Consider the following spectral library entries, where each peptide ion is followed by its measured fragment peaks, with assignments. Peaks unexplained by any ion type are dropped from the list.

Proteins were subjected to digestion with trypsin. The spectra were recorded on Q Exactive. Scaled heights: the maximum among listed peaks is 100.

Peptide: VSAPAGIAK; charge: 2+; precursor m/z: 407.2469
129.066 1 int. AG
129.103 50 y1-H2O
131.082 6 int. SA-CO
143.118 2 int. GI-CO
147.113 13 y1
159.077 2 int. SA
159.113 31 a2
169.098 76 b2-H2O
171.113 3 int. GI
187.108 18 b2
200.140 5 y2-H2O
201.123 2 y2-NH3
218.150 23 y2
226.119 49 int. PAG
230.151 3 y5++
238.119 2 int. SAP-H2O
240.135 10 b3-H2O
242.151 5 int. AGI
256.131 1 int. SAP
297.157 13 int. APAG
313.187 3 int. AGIA
331.235 6 y3
339.204 26 int. PAGI
388.256 26 y4
410.242 24 int. PAGIA
459.293 18 y5
556.348 100 y6
627.382 22 y7
696.411 1 y8-H2O
714.417 30 y8
Reliability: very strong, 99%